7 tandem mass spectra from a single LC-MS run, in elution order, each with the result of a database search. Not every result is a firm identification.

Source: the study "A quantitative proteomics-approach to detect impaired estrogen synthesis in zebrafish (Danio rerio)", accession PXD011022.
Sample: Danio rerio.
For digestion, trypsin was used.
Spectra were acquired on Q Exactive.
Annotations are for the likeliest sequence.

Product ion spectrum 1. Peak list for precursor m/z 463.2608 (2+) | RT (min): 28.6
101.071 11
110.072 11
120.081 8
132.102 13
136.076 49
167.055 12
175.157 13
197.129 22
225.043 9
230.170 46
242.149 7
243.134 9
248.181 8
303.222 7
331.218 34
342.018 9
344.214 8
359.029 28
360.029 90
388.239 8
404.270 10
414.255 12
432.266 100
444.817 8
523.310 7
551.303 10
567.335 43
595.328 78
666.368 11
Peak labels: 132.102 (y1), 331.218 (b1), 595.328 (b3), 303.222 (a1), 567.335 (a3), 136.076 (immonium Y), 230.170 (cleaved tag)
Best match: (tmt)-TYTGAAL [leaning, 70%]; or (tmt)-TTYGAAL [doubtful, 5%]; or other [doubtful, 25%]
The order of two neighbouring residues is in doubt.
Observed mass: 924.507 Da

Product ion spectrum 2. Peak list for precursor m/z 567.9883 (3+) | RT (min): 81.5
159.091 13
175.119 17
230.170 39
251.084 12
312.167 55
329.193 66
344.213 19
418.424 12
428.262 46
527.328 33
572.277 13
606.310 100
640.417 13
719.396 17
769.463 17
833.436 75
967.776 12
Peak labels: 175.119 (y1), 329.193 (y3), 428.262 (y4), 527.328 (y5), 640.417 (y6), 769.463 (y7), 344.213 (b1), 606.310 (b3), 719.396 (b4), 833.436 (b5), 312.167 (y3-NH3), 230.170 (cleaved tag)
Best match: (tmt)-NFDLNVELVVPGR isolated at M+1 [confident, 99%]
Modifications: a TMT 6/10/11-plex tag on the N-terminus | Molecular formula: C74[13C]4H126N19[15N]O22 | Bond coverage: 10 of 12 | Observed mass: 1700.943 Da (M+1 peak)

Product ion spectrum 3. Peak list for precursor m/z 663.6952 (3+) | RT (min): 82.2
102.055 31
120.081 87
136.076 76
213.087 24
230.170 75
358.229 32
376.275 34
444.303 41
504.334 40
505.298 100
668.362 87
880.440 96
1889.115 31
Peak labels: 376.275 (y1), 504.334 (y2), 358.229 (b1), 505.298 (b2), 668.362 (b3), 880.440 (b5), 213.087 (int. PD), 102.055 (immonium E), 120.081 (immonium F), 136.076 (immonium Y), 230.170 (cleaved tag)
Best match: (tmt)-QFYPDVTEYLQK(tmt) [confident, 99%]
Modifications: a TMT 6/10/11-plex tag on the N-terminus and a TMT 6/10/11-plex tag on K12 | Molecular formula: C88[13C]8H143N17[15N]2O26 | Bond coverage: 6 of 11 | Observed mass: 1988.064 Da

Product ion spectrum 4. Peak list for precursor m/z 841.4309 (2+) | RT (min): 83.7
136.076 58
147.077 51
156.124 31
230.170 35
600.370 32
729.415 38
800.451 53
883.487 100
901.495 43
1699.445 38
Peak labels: 147.077 (y1), 600.370 (b3), 729.415 (b4), 800.451 (b5), 901.495 (b6), 883.487 (b6-H2O), 136.076 (immonium Y), 230.170 (cleaved tag)
Best match: (tmt)-WLAEATYTGEALQ [fairly confident, 90%]
Modifications: a TMT 6/10/11-plex tag on the N-terminus | Molecular formula: C74[13C]4H117N16[15N]O24 | Bond coverage: 5 of 12 | Observed mass: 1680.847 Da

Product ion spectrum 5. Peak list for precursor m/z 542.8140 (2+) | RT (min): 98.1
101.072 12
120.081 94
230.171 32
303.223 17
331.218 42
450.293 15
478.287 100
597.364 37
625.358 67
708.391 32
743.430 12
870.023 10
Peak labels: 331.218 (b1), 478.287 (b2), 625.358 (b3), 708.391 (b4-H2O), 303.223 (a1), 450.293 (a2), 597.364 (a3), 101.072 (immonium Q), 120.081 (immonium F), 230.171 (cleaved tag)
Best match: (tmt)-TFFTQVL [leaning, 80%]; or other [doubtful, 20%]
Observed mass: 1083.613 Da

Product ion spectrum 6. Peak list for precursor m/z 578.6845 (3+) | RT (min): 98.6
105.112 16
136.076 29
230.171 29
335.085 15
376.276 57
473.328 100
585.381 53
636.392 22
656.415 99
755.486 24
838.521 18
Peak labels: 376.276 (y1), 473.328 (y2), 636.392 (y3), 585.381 (b3), 656.415 (b4), 755.486 (b5), 838.521 (b6-H2O), 136.076 (immonium Y), 230.171 (cleaved tag)
Best match: (tmt)-ILEAVTEIYPK(tmt) [confident, 99%]
Modifications: a TMT 6/10/11-plex tag on the N-terminus and a TMT 6/10/11-plex tag on K11 | Molecular formula: C76[13C]8H138N14[15N]2O22 | Bond coverage: 6 of 10 | Observed mass: 1733.032 Da

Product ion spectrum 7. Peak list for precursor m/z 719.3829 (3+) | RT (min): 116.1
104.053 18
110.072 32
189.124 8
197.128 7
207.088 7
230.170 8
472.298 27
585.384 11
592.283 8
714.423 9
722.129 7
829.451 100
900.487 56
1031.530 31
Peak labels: 189.124 (y2), 472.298 (b2), 585.384 (b3), 714.423 (b4), 829.451 (b5), 900.487 (b6), 1031.530 (b7), 104.053 (immonium M), 110.072 (immonium H), 230.170 (cleaved tag)
Best match: (tmt)-IEIEDAMLTLSGQHSIIG [fairly confident, 90%]
Modifications: a TMT 6/10/11-plex tag on the N-terminus | Molecular formula: C91[13C]4H159N22[15N]O31S | Bond coverage: 7 of 17 | Observed mass: 2155.127 Da